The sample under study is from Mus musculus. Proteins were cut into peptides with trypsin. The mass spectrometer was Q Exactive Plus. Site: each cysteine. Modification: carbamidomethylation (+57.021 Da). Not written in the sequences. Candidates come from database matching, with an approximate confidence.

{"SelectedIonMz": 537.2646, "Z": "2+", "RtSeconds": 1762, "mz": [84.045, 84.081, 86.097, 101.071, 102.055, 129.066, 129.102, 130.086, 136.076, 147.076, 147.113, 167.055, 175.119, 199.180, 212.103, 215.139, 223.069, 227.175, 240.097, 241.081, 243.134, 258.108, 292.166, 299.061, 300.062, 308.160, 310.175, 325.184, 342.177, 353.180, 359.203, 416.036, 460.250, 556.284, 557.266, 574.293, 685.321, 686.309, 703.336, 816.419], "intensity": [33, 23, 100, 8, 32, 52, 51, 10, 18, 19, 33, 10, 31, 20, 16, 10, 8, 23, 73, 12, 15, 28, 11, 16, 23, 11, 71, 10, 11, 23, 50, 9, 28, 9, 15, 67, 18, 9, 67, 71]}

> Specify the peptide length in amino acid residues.
9 residues long.

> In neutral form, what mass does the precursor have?
Mass (neutral) 1072.515 Da, computed as (m/z − 1.00728) × 2.

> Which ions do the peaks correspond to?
{"175.119": "y1 +R", "359.203": "y3 +PS", "460.250": "y4 +T", "574.293": "y5 +N", "703.336": "y6 +E", "816.419": "y7 +L", "258.108": "b2 +EQ", "342.177": "y3-NH3", "556.284": "y5-H2O", "557.266": "y5-NH3", "685.321": "y6-H2O", "686.309": "y6-NH3", "240.097": "b2-H2O", "241.081": "b2-NH3", "353.180": "b3-H2O", "102.055": "a1", "215.139": "internal-LE-CO", "243.134": "internal-LE", "84.045": "immonium E-H2O", "86.097": "immonium L/I", "101.071": "immonium Q"}

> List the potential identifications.
1. EQLENTPSR (prob. 0.99)

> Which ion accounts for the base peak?
The identity of the m/z 86.097 peak is immonium L/I: the immonium ion of leucine or isoleucine.

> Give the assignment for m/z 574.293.
You are looking at y5 at m/z 574.293, which corresponds to the last 5 residues (NTPSR), charge 1+.

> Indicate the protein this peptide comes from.
Cyclin-T2 (Ccnt2, Q7TQK0), residues 16 to 24.

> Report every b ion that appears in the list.
b2.